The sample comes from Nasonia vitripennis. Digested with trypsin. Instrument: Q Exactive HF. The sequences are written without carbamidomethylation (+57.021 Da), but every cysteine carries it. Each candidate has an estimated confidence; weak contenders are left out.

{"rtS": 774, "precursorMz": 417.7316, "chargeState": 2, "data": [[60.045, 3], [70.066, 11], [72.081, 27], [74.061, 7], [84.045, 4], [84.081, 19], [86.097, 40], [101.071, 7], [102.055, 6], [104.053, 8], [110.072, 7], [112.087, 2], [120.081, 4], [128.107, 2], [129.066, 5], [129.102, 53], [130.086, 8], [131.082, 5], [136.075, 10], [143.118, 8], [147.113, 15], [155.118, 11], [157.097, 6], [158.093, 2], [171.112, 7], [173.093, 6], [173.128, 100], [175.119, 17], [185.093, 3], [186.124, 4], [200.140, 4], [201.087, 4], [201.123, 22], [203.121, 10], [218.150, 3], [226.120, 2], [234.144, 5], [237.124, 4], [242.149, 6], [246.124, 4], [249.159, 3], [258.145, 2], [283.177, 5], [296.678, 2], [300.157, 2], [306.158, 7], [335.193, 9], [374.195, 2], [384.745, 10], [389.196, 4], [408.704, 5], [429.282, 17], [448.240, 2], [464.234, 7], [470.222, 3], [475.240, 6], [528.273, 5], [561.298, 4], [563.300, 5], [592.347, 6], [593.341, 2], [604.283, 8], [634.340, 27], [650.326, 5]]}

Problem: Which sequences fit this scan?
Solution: {"TVAVETSK": 0.99}

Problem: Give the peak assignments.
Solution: a2 at 173.128 | y1-H2O at 129.102 | imm V at 72.081 | y6 at 634.340 | b2 at 201.123 | imm K-NH3 at 84.081 | y1 at 147.113 | y3 at 335.193 | y1-NH3 at 130.086 | y4 at 464.234 | a1 at 74.061 | imm E at 102.055 | y2 at 234.144 | y5 at 563.300 | imm E-H2O at 84.045 | imm S at 60.045 | AVE internal at 300.157